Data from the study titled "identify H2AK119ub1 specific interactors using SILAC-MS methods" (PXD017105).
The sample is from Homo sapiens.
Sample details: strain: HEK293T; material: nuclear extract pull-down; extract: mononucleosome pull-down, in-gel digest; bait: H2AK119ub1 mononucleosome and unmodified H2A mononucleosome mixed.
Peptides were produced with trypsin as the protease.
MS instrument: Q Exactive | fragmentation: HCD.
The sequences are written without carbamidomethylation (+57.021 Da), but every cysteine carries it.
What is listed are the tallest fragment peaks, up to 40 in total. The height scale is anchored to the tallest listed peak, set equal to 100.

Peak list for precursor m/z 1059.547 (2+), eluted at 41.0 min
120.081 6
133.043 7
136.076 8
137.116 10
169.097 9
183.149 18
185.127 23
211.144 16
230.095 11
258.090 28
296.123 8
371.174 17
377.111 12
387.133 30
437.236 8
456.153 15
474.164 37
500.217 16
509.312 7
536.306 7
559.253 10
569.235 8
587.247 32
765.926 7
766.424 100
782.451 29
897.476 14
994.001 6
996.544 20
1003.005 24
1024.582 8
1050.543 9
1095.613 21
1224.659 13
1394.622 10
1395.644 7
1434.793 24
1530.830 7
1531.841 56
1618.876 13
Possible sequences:
#1 IPCESPPLEVVDTTASTK(+8.01)R(+10.01) (confidence 99%)
Modifications: a heavy SILAC label on K18 and a heavy SILAC label on R19 | Elemental formula: C77[13C]12H150N18[15N]6O32S | Monoisotopic mass: 2117.0793 Da | Explained intensity: 87% | Cleavages seen: 13 of 18 | Organism: Homo sapiens | Observed mass: 2117.079 Da | Residues the ladder does not order: P7-L8, T13-A15, S16-K18
Peak identities: y1 (185.127), y4 (509.312), y7 (782.451), y8 (897.476), y9 (996.544), y10 (1095.613), y11 (1224.659), y13 (1434.793), y14 (1531.841), y14²⁺ (766.424), y15 (1618.876), y18²⁺ (1003.005), b2 (211.144), b3 (371.174), b4 (500.217), b5 (587.247), y18-H2O²⁺ (994.001), b5-H2O (569.235), a2 (183.149), a5 (559.253), precursor-H2O²⁺ (1050.543), PC-CO internal (230.095), PC internal (258.090), CES internal (377.111), PCE internal (387.133), PPLE internal (437.236), PCES internal (474.164), PPLEV internal (536.306), Imm-C(cam) (133.043)